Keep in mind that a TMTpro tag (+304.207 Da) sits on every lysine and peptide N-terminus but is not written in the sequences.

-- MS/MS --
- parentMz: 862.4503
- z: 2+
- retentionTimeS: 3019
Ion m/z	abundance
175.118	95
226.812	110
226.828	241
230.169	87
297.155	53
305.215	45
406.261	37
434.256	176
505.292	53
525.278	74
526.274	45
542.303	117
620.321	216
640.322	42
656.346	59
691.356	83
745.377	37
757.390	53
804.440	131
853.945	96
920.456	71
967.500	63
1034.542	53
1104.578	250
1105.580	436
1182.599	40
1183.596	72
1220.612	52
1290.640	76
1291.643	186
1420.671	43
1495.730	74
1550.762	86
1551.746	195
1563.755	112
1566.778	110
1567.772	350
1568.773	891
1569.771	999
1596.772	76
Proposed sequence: EADALYTNPAQAR (near certain)
Theoretical neutral mass: 1722.8862 Da | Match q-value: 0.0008 | Cleavage: one end was not made by the enzyme
Labelled peaks: 175.118 = y1, 297.155 = internal-PAQ, 305.215 = intact tag, 406.261 = a1, 434.256 = b1, 505.292 = b2, 525.278 = y5-NH3, 542.303 = y5, 620.321 = b3, 656.346 = y6, 691.356 = b4, 757.390 = y7, 804.440 = b5, 920.456 = y8, 967.500 = b6, 1104.578 = y10, 1182.599 = b8, 1290.640 = y12

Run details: Cleaved with trypsin. The mass spectrometer was Orbitrap Fusion Lumos.